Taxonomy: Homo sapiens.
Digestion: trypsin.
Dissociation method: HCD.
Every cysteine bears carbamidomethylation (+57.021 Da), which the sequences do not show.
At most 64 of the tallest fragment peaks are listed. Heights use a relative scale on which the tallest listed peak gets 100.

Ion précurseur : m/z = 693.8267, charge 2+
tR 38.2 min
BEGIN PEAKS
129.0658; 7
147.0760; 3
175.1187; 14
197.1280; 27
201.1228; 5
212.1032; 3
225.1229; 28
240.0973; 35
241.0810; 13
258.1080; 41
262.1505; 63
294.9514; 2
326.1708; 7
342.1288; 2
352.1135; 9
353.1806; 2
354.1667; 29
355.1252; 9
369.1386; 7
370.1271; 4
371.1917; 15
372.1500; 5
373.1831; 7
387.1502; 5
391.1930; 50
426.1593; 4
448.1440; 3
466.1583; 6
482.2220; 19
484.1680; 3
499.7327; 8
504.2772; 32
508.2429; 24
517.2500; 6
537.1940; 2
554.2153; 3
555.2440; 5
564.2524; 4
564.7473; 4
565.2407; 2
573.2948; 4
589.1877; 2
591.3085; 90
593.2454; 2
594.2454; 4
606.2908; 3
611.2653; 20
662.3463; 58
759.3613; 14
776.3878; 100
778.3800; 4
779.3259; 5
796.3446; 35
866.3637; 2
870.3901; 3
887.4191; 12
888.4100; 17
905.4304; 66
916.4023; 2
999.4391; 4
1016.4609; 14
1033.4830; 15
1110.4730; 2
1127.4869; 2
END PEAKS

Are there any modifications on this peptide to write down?
Yes, report cyclisation to pyroglutamate on the N-terminus.

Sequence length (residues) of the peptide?
A total of 12 residues.

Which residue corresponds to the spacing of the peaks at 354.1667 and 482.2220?
A difference of 128.0553 is observed; it matches glutamine (Q), residue mass 128.0586.

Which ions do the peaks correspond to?
175.12 (y1) | 262.15 (y2) | 391.19 (y3) | 504.28 (y4) | 591.31 (y5) | 662.35 (y6) | 776.39 (y7) | 905.43 (y8) | 1033.48 (y9) | 517.25 (y9++) | 225.12 (b2) | 354.17 (b3) | 482.22 (b4) | 611.27 (b5) | 796.34 (b7) | 373.18 (y3-H2O) | 573.29 (y5-H2O) | 759.36 (y7-NH3) | 887.42 (y8-H2O) | 888.41 (y8-NH3) | 1016.46 (y9-NH3) | 508.24 (y9-H2O++) | 594.25 (b5-NH3) | 779.33 (b7-NH3) | 197.13 (a2) | 326.17 (a3) | 201.12 (int(SL)) | 240.10 (int(EQ-H2O)) | 258.11 (int(EQ)) | 353.18 (int(LEQ-H2O)) | 369.14 (int(EQE-H2O)) | 371.19 (int(LEQ)) | 372.15 (int(QEN)) | 387.15 (int(EQE))

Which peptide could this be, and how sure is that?
- [-17.0265]-QLEQENASLESR, probability 99%

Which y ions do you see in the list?
y1, y2, y3, y4, y5, y6, y7, y8 and y9.